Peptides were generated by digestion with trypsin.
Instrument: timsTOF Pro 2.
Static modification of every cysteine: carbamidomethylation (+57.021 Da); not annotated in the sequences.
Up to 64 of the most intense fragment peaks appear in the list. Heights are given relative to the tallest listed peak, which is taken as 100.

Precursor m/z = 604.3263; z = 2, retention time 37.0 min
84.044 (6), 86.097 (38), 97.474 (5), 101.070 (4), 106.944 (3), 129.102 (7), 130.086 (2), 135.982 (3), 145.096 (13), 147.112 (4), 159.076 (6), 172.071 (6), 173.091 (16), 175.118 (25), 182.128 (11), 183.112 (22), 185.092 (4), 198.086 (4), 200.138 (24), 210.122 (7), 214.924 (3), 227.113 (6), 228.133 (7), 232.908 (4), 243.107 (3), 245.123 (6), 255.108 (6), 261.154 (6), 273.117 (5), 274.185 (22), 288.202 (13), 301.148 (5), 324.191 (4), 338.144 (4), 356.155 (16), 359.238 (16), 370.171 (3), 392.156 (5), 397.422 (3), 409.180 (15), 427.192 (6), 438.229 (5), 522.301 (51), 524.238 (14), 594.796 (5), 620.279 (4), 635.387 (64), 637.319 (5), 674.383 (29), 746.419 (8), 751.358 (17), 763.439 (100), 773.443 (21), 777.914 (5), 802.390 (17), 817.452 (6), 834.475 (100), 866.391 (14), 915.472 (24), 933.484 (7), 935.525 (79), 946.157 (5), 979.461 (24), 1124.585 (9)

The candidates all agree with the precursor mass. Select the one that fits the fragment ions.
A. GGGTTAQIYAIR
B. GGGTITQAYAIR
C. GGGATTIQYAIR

A: GGGTTAQIYAIR. Matching the b and y ions to the spectrum gives 10 for A, 7 for B and 7 for C.

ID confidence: 99%
Explained peaks: 763.439 -> y6, 834.475 -> y7, 935.525 -> y8, 635.387 -> y5, 522.301 -> y4, 86.097 -> immonium L/I, 175.118 -> y1, 359.238 -> y3, 173.091 -> int. TA, 356.155 -> b5-H2O, 145.096 -> int. TA-CO, 288.202 -> y2, 746.419 -> y6-NH3, 159.076 -> int. GT, 817.452 -> y7-NH3, 255.108 -> b4-H2O, 245.123 -> a4, 427.192 -> b6-H2O, 172.071 -> b3, 84.044 -> immonium Q-NH3, 273.117 -> b4, 301.148 -> int. TAQ, 101.070 -> immonium Q